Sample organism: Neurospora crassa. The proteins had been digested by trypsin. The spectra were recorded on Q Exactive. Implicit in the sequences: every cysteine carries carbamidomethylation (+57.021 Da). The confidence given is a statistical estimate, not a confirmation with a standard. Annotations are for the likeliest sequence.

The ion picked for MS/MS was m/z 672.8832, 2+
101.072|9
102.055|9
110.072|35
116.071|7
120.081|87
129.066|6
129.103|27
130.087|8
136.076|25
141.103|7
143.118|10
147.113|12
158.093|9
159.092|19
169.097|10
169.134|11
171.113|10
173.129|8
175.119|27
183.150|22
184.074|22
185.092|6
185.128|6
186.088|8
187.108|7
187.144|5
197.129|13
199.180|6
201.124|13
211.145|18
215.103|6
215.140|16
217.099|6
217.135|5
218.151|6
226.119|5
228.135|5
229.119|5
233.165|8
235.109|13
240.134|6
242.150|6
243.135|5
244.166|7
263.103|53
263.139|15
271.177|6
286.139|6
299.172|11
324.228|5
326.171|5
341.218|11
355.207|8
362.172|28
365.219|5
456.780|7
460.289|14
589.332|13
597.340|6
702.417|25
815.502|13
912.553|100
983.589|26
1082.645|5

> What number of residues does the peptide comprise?
The peptide has 12 residues.

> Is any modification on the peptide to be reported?
No, none.

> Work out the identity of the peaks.
y1 +R	175.119
y4 +TAL	460.289
y5 +E	589.332
y6 +L	702.417
y7 +L	815.502
y8 +P	912.553
y8++	456.780
y9 +A	983.589
b2 +FD	263.103
b3 +V	362.172
y1-NH3	158.093
y2-NH3	271.177
a2	235.109
AP-CO internal	141.103
VA-CO internal	143.118
AP internal	169.097
VA internal	171.113
PL-CO internal	183.150
AL internal	185.128
DV-CO internal	187.108
PL internal	211.145
DV internal	215.103
LE-CO internal	215.140
LE internal	243.135
DVA internal	286.139
PLL internal	324.228
E immonium	102.055
F immonium	120.081

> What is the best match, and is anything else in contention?
FDVAPLLETALR [99%]

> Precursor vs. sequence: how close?
Calculation gives m/z 672.8797, hence an error of +5.2 ppm.

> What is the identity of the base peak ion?
At m/z 912.553 the ion is y8, which denotes the last 8 residues (PLLETALR), charge 1+.